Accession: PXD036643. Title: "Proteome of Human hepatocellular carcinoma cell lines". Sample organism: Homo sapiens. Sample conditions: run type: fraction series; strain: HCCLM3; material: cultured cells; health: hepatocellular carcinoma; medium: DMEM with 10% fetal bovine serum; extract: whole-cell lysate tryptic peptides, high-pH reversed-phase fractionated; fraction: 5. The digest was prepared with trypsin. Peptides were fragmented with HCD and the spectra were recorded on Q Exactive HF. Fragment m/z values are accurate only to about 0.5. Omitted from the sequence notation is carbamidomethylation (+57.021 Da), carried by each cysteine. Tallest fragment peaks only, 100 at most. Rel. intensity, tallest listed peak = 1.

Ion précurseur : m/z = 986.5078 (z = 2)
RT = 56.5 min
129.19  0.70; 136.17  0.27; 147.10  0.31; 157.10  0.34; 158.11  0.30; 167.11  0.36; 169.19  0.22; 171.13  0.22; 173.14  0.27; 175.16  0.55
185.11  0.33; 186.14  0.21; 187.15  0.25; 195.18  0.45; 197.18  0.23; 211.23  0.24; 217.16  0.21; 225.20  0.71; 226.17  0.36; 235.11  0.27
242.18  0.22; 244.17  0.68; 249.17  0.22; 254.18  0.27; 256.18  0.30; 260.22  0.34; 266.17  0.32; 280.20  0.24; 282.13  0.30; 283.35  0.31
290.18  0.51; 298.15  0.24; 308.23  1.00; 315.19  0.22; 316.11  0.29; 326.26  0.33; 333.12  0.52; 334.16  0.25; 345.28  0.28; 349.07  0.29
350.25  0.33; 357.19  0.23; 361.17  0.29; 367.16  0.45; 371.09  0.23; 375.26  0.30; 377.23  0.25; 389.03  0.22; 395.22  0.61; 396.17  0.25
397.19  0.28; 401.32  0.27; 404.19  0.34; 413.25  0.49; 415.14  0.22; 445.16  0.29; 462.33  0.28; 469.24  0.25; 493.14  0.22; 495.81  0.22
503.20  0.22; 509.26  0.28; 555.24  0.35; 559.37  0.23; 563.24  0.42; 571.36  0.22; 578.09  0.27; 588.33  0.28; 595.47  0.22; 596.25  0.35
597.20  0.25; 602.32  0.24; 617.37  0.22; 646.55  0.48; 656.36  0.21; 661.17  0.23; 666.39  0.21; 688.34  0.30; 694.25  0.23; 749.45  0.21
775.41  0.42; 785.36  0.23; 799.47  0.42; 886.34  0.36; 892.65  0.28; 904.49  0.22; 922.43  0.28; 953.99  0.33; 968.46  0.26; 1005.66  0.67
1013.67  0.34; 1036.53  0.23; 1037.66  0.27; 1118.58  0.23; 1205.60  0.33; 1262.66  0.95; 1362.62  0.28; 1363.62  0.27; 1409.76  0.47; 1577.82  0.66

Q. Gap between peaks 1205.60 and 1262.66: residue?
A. A difference of 57.06 is observed; it matches glycine (G), residue mass 57.02.

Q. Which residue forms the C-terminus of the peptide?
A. That is arginine (R).

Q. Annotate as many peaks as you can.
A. y1 (175.16), y3 (361.17), y4 (462.33), y7 (775.41), y8 (904.49), y9 (1005.66), y9(2+) (503.20), y10 (1118.58), y11 (1205.60), y12 (1262.66), y13 (1409.76), y15 (1577.82), b2 (171.13), b3 (308.23), b4 (395.22), b6 (563.24), y1-H2O (157.10), y6-H2O (656.36), b3-H2O (290.18), b4-H2O (377.23), b8-H2O (749.45), a3 (280.20)

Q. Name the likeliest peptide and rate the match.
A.
#1 LGHSPAFGSITETIVTGER 99%